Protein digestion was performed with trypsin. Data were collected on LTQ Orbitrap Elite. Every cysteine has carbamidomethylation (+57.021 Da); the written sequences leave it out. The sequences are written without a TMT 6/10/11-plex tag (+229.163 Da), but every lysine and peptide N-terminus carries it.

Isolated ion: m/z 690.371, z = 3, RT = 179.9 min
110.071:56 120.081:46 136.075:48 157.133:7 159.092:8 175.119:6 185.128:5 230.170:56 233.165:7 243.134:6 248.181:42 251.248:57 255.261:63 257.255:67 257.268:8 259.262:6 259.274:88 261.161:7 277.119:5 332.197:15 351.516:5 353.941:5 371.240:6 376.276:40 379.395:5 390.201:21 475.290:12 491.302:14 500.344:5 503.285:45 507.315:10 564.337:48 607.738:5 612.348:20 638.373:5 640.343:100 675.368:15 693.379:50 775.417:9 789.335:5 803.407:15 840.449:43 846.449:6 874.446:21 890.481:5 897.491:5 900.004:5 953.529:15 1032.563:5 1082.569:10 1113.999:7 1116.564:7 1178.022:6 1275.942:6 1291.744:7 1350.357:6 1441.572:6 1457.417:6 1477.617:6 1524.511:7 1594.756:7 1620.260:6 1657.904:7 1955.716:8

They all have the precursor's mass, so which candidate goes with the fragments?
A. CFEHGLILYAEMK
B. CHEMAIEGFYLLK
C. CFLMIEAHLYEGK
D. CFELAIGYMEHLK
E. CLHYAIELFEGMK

Answer: E

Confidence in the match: confident
Fragment ions:
y1 376.28
y2 507.32
y3 564.34
y4 693.38
y5 840.45
y6 953.53
y7 1082.57
b1 390.20
b2 503.29
b3 640.34
b4 803.41
b5 874.45
b7 1116.56
y4-18 675.37
a2 475.29
a3 612.35
a4 775.42
a5 846.45
internal-AI-28 157.13
internal-AI 185.13
internal-LF-28 233.17
internal-IE 243.13
internal-LF 261.16
internal-FE 277.12
imm. H 110.07
imm. F 120.08
imm. Y 136.08
intact tag 230.17